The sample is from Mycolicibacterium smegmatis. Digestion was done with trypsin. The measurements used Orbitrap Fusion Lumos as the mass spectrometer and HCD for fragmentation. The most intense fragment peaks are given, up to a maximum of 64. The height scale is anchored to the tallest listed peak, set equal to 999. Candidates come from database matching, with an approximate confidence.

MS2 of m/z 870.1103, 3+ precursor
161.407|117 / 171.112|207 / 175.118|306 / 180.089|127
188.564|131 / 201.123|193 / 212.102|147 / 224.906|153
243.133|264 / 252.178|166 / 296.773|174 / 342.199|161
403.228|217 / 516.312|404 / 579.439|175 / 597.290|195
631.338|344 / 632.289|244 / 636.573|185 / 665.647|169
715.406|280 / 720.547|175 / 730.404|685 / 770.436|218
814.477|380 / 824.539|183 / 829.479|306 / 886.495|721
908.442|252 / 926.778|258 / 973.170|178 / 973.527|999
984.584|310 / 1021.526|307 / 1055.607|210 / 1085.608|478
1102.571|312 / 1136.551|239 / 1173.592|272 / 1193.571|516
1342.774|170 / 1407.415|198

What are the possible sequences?
VEQTAHELLDGLEAESGVVDIVER
Confidence: very high, 99%
Runners-up: none close

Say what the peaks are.
171.112 [internal GL], 175.118 [y1], 201.123 [a2], 243.133 [internal EL], 342.199 [internal LLD], 403.228 [y3], 516.312 [y4], 597.290 [b11²⁺], 631.338 [y5], 730.404 [y6], 829.479 [y7], 886.495 [y8], 908.442 [b8], 973.527 [y9], 1021.526 [b9], 1102.571 [y10], 1136.551 [b10], 1193.571 [b11]

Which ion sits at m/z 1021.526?
The peak at m/z 1021.526 is assigned to b9, which represents the first 9 residues (VEQTAHELL), charge 1+.